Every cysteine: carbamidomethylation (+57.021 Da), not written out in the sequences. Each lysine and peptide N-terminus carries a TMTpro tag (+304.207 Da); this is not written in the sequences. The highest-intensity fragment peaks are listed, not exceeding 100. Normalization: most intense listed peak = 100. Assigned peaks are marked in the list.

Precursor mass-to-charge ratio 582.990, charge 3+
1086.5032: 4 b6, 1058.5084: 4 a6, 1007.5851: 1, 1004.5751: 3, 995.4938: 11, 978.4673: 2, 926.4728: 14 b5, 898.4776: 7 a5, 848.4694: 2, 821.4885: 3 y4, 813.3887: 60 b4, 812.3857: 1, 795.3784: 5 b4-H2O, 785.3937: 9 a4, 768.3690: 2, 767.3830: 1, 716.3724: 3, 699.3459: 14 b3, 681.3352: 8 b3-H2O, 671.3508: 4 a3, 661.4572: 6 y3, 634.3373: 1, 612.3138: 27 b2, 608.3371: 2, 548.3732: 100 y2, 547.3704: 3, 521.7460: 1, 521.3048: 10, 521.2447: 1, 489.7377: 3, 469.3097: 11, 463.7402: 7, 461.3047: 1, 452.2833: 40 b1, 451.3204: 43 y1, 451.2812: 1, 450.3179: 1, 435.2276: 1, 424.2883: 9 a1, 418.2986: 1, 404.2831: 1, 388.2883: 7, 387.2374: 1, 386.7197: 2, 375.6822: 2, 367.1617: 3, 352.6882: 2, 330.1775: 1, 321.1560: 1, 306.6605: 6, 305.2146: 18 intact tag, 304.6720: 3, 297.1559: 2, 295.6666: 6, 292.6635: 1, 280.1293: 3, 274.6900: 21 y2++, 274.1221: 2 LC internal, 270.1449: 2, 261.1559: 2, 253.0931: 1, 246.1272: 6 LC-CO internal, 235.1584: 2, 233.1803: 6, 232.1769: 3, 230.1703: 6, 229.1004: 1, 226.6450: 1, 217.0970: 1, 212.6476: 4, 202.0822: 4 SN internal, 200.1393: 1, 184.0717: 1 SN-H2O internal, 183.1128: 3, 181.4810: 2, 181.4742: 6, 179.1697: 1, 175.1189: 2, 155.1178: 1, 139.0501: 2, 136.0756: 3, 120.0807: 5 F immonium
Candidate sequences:
1. FCSNLCLPK, probability 99%
PTMs: only the fixed ones | Formula: C65[13C]14H129N15[15N]4O20S2 | Monoisotopic mass: 1745.9454 Da | Matched intensity: 72% | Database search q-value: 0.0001 | Neutral mass: 1745.948 Da | Order not fixed by the main ion series: none

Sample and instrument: The study covers Homo sapiens and Mus musculus. Enzyme used for proteolysis: trypsin. Instrument and fragmentation method: Orbitrap Eclipse, HCD.